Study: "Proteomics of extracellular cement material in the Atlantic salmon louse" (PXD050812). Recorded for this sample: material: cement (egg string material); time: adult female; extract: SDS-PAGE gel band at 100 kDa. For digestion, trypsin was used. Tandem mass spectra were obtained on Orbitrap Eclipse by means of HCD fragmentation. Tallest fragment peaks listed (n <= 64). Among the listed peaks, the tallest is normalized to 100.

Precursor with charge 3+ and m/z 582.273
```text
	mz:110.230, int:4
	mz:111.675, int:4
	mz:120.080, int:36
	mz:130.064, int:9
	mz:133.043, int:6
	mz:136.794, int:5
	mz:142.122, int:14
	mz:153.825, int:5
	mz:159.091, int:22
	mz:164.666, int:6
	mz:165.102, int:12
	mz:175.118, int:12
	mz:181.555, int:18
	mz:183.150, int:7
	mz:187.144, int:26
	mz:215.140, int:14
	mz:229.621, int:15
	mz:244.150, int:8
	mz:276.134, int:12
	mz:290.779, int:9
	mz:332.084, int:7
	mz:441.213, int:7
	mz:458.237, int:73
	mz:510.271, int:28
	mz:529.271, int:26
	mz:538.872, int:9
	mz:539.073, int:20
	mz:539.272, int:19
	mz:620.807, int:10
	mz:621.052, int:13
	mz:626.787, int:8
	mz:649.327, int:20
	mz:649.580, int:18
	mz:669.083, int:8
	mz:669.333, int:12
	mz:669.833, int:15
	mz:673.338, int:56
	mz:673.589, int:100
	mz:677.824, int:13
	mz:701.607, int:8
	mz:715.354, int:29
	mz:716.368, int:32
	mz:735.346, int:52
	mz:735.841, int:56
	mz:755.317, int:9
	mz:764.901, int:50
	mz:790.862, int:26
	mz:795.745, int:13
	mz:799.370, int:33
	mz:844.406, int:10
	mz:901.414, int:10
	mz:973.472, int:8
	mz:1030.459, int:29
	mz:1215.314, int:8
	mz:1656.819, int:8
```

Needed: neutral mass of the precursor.
(m/z − 1.00728) × 3 = 1743.797 Da.

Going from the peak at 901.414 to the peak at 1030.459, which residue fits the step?
The residue matching the gap of 129.045 is glutamate (E), residue mass 129.043.

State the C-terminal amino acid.
Arginine (R)

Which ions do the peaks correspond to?
  175.118 y1 +R
  458.237 y4 +PGE
  229.621 y4++
  529.271 y5 +A
  715.354 y6 +W
  844.406 y7 +E
  677.824 y11++
  735.346 y12++ +D
  799.370 y13++ +Q
  276.134 b2 +FQ
  901.414 b7
  1030.459 b8 +E
  441.213 y4-NH3
  790.862 y13-NH3++
  120.080 Imm-F
  159.091 Imm-W
  735.841 y12++ iso1

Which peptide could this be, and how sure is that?
  FQDRPQEEWAPGER	confident